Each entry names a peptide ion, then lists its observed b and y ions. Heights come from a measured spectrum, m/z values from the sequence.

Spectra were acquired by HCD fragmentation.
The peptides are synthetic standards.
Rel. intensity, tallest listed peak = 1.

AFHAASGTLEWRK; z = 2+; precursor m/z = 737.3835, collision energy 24
<peaks>
[147.1128 0.023] y1
[303.2139 0.028] y2
[356.1717 0.337] b3
[427.2088 0.304] b4
[489.2932 0.127] y3
[498.2459 0.246] b5
[585.2780 0.139] b6
[618.3358 0.029] y4
[628.3307 1.000] y11 2+
[664.3307 0.121] b12 2+
[701.8649 0.099] y12 2+
[889.4890 0.191] y7
[976.5211 0.264] y8
[985.4738 0.104] b10
[1047.5582 0.349] y9
[1118.5953 0.333] y10
</peaks>

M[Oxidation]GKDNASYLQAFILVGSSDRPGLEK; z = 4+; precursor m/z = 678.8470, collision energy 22
<peaks>
[317.1367 0.042] b6 2+
[360.6527 0.111] b7 2+
[442.1844 0.271] b8 2+
[457.5928 0.015] y13 3+
[494.7565 0.034] y9 2+
[498.7264 0.268] b9 2+
[506.6156 0.012] y14 3+
[523.2673 0.137] y10 2+
[562.7557 0.367] b10 2+
[572.8015 0.202] y11 2+
[572.9808 0.109] y16 3+
[598.2742 0.367] b11 2+
[610.6755 0.170] y17 3+
[629.3435 0.292] y12 2+
[633.2661 0.066] b6
[671.8085 0.102] b12 2+
[685.8856 0.364] y13 2+
[699.4148 0.023] y6
[720.2981 0.174] b7
[728.3505 0.061] b13 2+
[759.4197 0.753] y14 2+
[784.8925 0.025] b14 2+
[794.9383 1.000] y15 2+
[834.4267 0.017] b15 2+
[858.9676 0.913] y16 2+
[883.3615 0.375] b8
[915.5096 0.232] y17 2+
[996.4455 0.087] b9
[997.0413 0.103] y18 2+
[1040.5573 0.018] y19 2+
[1045.5272 0.028] y10
[1144.5957 0.014] y11
[1195.5413 0.018] b11
</peaks>

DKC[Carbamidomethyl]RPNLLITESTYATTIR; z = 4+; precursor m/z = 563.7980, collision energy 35
<peaks>
[175.1190 0.569] y1
[244.1292 0.042] b2
[245.6528 0.033] y4 2+
[281.1714 0.012] y5 2+
[288.2030 0.145] y2
[362.7030 0.048] y6 2+
[386.1819 0.017] b6 2+
[389.2507 0.273] y3
[442.7240 0.116] b7 2+
[490.2984 0.786] y4
[499.2660 0.438] b8 2+
[510.2645 0.017] b13 3+
[555.8080 0.407] b9 2+
[561.3355 1.000] y5
[606.3319 0.197] b10 2+
[670.8532 0.145] b11 2+
[693.3577 0.049] b18 3+
[714.3692 0.056] b12 2+
[724.3988 0.345] y6
[764.8931 0.029] b13 2+
[798.4356 0.057] y14 2+
[825.4465 0.049] y7
[884.4407 0.037] b7
[912.4785 0.023] y8
[997.5248 0.087] b8
[1110.6088 0.054] b9
</peaks>

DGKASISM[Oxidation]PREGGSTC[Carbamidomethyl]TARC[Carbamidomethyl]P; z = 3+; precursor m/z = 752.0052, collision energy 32
<peaks>
[116.0706 0.062] y1
[276.1013 0.063] y2
[301.1506 0.187] b3
[372.1878 0.663] b4
[459.2198 0.146] b5
[572.3038 0.106] b6
[676.2957 0.103] y12 2+
[695.3250 0.151] b14 2+
[724.8221 0.359] y13 2+
[841.8558 0.490] y15 2+
[898.3978 0.266] y16 2+
[941.9139 0.948] y17 2+
[977.4324 1.000] y18 2+
</peaks>

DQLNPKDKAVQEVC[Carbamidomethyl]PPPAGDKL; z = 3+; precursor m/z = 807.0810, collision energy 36
<peaks>
[132.1019 0.015] y1
[244.0928 1.000] b2
[260.1969 0.124] y2
[300.6712 0.010] y6 2+
[349.1976 0.074] y7 2+
[357.1768 0.280] b3
[375.2238 0.023] y3
[397.7240 0.092] y8 2+
[432.2453 0.064] y4
[470.2484 0.013] b8 2+
[471.2198 0.085] b4
[477.7393 0.026] y9 2+
[503.2824 0.030] y5
[505.7669 0.034] b9 2+
[555.3011 0.020] b10 2+
[600.3351 0.198] y6
[619.3304 0.013] b11 2+
[683.8517 0.033] b12 2+
[697.3879 0.527] y7
[733.3859 0.038] b13 2+
[794.4407 0.742] y8
[811.3945 0.032] b7
[813.4012 0.024] b14 2+
[910.4540 0.012] b16 2+
[926.4853 0.010] y17 2+
[939.4894 0.032] b8
[954.4713 0.142] y9
[975.0117 0.034] y18 2+
[1010.5266 0.043] b9
[1032.0331 0.014] y19 2+
[1053.5398 0.035] y10
[1109.5950 0.043] b10
[1182.5823 0.032] y11
[1310.6409 0.012] y12
</peaks>

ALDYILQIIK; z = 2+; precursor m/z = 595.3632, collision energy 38
<peaks>
[147.1128 0.386] y1
[185.1284 1.000] b2
[260.1969 0.363] y2
[300.1554 0.899] b3
[373.2809 0.421] y3
[463.2187 0.149] b4
[501.3395 0.334] y4
[576.3028 0.049] b5
[614.4236 0.788] y5
[689.3868 0.010] b6
[727.5076 0.438] y6
[890.5710 0.282] y7
[1005.5979 0.467] y8
[1118.6820 0.011] y9
</peaks>

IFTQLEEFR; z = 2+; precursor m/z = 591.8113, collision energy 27
<peaks>
[175.1190 0.042] y1
[261.1598 0.449] b2
[322.1874 0.136] y2
[347.1819 0.002] y5 2+
[362.2074 0.083] b3
[411.2112 0.034] y6 2+
[451.2299 0.100] y3
[461.7351 0.165] y7 2+
[490.2660 0.055] b4
[535.2693 0.068] y8 2+
[580.2725 0.346] y4
[603.3501 0.025] b5
[693.3566 0.442] y5
[732.3926 0.006] b6
[821.4152 0.259] y6
[922.4629 1.000] y7
[1069.5312 0.169] y8
</peaks>